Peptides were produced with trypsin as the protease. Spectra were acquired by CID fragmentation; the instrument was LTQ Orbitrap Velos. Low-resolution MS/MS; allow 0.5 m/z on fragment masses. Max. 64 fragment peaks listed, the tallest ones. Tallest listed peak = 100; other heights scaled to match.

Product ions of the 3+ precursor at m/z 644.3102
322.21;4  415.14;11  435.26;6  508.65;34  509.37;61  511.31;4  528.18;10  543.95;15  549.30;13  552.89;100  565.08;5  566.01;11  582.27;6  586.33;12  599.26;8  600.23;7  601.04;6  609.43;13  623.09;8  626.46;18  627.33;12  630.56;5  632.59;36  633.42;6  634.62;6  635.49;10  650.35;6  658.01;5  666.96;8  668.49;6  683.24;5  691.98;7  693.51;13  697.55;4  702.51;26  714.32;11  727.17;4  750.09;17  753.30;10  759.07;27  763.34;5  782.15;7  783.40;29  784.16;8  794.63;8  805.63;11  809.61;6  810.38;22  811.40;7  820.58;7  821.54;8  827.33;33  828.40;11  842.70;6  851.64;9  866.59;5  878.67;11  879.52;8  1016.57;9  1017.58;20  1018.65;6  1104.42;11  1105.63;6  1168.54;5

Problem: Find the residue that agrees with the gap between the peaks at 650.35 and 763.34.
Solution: That is a gap of 112.99, so it matches leucine or isoleucine (L/I) (residue mass 113.08).

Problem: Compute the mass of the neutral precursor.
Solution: In daltons, 1929.909, from (m/z − 1.00728) × 3.

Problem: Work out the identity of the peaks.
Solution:
322.21 → y2
435.26 → y3
549.30 → y4
650.35 → y5
763.34 → y6
1104.42 → y9
552.89 → y9++
609.43 → y10++
666.96 → y11++
702.51 → y12++
759.07 → y13++
794.63 → y14++
851.64 → y15++
415.14 → b4
528.18 → b5
599.26 → b6
714.32 → b7
827.33 → b8
1168.54 → b11
691.98 → b13++
805.63 → b15++
543.95 → y9-H2O++
693.51 → y12-H2O++
750.09 → y13-H2O++
511.31 → b5-NH3
582.27 → b6-NH3
810.38 → b8-NH3
632.59 → b12-H2O++
811.40 → b8-NH3 13C
828.40 → b8 13C

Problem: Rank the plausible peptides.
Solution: DNNALADIPEDLTNLM(+15.99)R, confident